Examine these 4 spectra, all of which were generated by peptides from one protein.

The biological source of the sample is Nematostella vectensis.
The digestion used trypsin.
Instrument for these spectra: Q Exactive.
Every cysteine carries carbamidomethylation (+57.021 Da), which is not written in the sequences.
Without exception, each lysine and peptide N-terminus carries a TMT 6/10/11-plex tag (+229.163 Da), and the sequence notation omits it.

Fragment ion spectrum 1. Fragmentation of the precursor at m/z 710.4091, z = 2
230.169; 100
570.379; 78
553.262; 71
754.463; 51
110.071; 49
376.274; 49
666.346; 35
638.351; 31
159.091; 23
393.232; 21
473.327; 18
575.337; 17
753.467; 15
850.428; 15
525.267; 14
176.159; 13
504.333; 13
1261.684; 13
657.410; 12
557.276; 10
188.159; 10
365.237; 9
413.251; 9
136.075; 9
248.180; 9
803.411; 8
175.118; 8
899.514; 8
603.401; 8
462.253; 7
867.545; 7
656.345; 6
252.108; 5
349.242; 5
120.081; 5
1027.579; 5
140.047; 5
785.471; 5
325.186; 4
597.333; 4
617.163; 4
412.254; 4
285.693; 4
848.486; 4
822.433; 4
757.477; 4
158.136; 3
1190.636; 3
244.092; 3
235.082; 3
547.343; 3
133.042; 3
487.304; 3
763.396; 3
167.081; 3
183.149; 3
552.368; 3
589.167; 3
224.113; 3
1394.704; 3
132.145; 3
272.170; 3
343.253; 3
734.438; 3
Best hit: YCIPSPPK
Probability correct: 0.99
Marked peaks: [(133.042, "immonium C(cam)"), (136.075, "immonium Y"), (230.169, "tag ion"), (365.237, "a1"), (376.274, "y1"), (393.232, "b1"), (473.327, "y2"), (525.267, "a2"), (552.368, "y3-H2O"), (553.262, "b2"), (570.379, "y3"), (638.351, "a3"), (657.410, "y4"), (666.346, "b3"), (754.463, "y5"), (763.396, "b4"), (822.433, "a5"), (850.428, "b5"), (867.545, "y6"), (1027.579, "y7")]

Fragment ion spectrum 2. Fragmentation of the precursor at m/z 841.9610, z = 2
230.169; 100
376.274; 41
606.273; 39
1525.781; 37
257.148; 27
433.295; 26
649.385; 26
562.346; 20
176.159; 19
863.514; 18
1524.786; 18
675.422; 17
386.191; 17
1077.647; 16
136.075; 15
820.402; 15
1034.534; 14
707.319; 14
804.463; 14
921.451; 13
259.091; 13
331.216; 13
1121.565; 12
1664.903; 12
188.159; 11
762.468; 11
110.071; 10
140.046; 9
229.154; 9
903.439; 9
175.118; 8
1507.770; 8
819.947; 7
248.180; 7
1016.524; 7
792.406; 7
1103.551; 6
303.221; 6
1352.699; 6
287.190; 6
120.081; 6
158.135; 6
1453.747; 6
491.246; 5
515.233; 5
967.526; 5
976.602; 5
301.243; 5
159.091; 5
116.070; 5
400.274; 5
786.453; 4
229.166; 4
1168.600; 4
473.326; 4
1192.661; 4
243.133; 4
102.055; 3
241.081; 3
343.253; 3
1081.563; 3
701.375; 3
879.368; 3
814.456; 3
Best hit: TCDTITLSWK
Probability correct: 0.99
Marked peaks: [(159.091, "immonium W"), (230.169, "tag ion"), (303.221, "a1"), (331.216, "b1"), (376.274, "y1"), (491.246, "b2"), (606.273, "b3"), (649.385, "y3"), (707.319, "b4"), (762.468, "y4"), (792.406, "a5"), (820.402, "b5"), (863.514, "y5"), (903.439, "b6-H2O"), (921.451, "b6"), (976.602, "y6"), (1016.524, "b7-H2O"), (1034.534, "b7"), (1077.647, "y7"), (1103.551, "b8-H2O"), (1121.565, "b8"), (1192.661, "y8"), (1352.699, "y9")]

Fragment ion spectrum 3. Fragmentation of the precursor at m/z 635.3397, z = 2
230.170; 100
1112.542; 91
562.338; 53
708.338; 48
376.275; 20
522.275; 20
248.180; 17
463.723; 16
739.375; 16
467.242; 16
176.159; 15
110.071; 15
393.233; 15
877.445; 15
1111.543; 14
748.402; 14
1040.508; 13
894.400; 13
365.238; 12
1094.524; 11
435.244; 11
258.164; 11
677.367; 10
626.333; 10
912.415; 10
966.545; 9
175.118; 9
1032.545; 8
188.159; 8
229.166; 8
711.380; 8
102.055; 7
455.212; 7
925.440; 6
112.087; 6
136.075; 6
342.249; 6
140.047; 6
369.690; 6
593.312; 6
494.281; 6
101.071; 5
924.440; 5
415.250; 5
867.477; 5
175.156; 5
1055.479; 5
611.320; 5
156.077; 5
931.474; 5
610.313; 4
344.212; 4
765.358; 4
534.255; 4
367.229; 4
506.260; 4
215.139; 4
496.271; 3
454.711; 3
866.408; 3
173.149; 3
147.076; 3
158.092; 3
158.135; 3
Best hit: YEADGEK
Probability correct: 0.99
Marked peaks: [(102.055, "immonium E"), (136.075, "immonium Y"), (230.170, "tag ion"), (365.238, "a1"), (376.275, "y1"), (393.233, "b1"), (494.281, "a2"), (522.275, "b2"), (562.338, "y3"), (593.312, "b3"), (626.333, "p-H2O²⁺"), (677.367, "y4"), (708.338, "b4"), (748.402, "y5"), (765.358, "b5"), (866.408, "a6"), (877.445, "y6"), (894.400, "b6")]

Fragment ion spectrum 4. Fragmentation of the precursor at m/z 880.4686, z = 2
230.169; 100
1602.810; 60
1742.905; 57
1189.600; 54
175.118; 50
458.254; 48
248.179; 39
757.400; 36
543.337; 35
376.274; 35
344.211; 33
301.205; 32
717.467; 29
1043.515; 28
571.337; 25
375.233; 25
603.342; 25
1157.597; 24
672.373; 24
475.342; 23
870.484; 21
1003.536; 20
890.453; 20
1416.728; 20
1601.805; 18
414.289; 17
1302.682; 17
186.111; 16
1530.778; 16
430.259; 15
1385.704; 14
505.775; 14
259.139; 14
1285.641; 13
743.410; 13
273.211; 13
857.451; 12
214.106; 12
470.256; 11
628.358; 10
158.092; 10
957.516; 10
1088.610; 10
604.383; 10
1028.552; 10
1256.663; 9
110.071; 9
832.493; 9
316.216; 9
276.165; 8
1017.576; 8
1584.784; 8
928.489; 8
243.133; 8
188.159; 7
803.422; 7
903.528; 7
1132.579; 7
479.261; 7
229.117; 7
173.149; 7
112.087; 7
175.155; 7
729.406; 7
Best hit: NNIGEISAEVEVTR
Probability correct: 0.99
Marked peaks: [(112.087, "immonium R-NH3"), (158.092, "y1-NH3"), (175.118, "y1"), (229.117, "internal EV"), (230.169, "tag ion"), (243.133, "internal EI"), (259.139, "y2-NH3"), (276.165, "y2"), (316.216, "a1"), (344.211, "b1"), (375.233, "y3"), (430.259, "a2"), (458.254, "b2"), (543.337, "a3"), (571.337, "b3"), (603.342, "y5"), (628.358, "b4"), (729.406, "a5"), (757.400, "b5"), (803.422, "y7"), (870.484, "b6"), (890.453, "y8"), (957.516, "b7"), (1003.536, "y9"), (1028.552, "b8"), (1132.579, "y10"), (1157.597, "b9"), (1189.600, "y11"), (1256.663, "b10"), (1302.682, "y12"), (1385.704, "b11"), (1416.728, "y13")]

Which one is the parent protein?
Uncharacterized protein (NEMVEDRAFT_v1g236748, A7RYG0).

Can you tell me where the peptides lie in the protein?
NNIGEISAEVEVTR (281-294), TCDTITLSWK (493-502), YCIPSPPK (571-578), YEADGEK (732-738).

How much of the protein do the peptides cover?
39 of 753 residues; coverage 5%.